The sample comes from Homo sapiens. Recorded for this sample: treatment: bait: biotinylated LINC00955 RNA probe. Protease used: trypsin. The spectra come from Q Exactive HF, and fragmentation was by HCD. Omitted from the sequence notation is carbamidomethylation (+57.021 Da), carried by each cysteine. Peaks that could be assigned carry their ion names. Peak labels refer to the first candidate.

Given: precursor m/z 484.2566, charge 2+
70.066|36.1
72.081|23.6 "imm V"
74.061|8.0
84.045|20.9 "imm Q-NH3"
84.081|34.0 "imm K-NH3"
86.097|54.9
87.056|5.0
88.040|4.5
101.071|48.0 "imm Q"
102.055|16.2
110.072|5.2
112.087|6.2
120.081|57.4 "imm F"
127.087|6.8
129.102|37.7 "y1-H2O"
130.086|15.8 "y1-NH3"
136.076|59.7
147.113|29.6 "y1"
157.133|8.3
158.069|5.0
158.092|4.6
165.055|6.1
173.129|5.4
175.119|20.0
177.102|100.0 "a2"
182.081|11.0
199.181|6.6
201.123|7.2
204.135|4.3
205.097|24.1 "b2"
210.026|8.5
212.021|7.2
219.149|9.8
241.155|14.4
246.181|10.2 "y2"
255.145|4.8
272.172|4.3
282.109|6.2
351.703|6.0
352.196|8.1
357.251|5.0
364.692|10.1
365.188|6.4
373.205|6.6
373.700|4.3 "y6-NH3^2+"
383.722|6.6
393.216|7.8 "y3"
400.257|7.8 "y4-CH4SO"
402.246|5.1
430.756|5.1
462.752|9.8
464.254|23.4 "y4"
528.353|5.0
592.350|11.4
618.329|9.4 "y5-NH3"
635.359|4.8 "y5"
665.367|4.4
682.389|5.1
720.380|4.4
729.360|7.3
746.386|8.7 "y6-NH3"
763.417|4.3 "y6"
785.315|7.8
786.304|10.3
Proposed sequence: GFQK[+43.0058]AM[+15.9949]VK
Assignment confidence: 90%
Mods: carbamylation on K4 and oxidation on M6
Theoretical neutral mass: 966.4957 Da
Mass error: +3.1 ppm
Intensity explained: 51%
Cleavages seen: 6 of 7
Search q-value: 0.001
Protein's organism: Homo sapiens
Residues whose order the peaks leave open: G1-F2